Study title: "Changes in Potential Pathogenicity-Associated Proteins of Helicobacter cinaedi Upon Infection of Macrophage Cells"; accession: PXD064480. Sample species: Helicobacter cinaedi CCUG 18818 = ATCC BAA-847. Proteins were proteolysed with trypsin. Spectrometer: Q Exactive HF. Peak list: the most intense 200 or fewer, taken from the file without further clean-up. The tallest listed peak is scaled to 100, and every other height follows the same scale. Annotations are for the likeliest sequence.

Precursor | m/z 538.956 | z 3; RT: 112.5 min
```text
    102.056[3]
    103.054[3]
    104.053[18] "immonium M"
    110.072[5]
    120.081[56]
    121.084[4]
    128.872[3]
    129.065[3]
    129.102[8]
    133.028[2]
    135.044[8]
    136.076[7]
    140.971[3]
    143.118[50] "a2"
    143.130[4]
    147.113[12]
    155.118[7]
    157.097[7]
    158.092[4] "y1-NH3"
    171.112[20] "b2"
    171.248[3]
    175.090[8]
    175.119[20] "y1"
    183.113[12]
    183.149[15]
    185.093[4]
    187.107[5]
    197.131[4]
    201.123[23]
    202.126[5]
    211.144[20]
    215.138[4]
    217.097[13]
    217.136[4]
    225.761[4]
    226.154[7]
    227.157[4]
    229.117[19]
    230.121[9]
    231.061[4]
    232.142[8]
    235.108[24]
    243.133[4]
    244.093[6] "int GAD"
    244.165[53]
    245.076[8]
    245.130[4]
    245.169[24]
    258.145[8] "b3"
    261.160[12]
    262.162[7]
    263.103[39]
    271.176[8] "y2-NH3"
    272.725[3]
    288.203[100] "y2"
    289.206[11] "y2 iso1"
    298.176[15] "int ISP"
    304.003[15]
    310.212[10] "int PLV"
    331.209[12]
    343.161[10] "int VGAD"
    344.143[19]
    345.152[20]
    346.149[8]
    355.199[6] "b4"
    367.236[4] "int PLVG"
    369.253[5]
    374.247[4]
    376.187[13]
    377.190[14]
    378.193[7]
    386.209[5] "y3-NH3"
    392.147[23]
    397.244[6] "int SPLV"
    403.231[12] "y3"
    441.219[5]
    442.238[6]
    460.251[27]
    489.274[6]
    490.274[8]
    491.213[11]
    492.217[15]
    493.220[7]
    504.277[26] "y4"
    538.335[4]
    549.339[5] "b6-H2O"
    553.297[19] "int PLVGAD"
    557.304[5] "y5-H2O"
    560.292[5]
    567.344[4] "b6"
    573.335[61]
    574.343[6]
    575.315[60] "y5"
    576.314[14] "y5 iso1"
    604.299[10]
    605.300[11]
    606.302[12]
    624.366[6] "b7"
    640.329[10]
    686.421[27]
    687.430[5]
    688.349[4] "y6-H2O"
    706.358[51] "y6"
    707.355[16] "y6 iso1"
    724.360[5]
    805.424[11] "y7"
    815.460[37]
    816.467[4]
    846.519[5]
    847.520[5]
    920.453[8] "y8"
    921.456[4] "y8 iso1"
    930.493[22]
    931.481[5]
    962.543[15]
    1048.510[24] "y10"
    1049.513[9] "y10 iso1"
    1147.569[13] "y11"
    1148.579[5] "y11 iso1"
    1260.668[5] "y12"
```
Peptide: GISPLVGADVMATDLR
Confidence in the match: 0.99
Close rivals: none found
Calculated monoisotopic mass: 1613.8447 Da | Explained intensity: 39% | Bonds covered: 14 of 15 | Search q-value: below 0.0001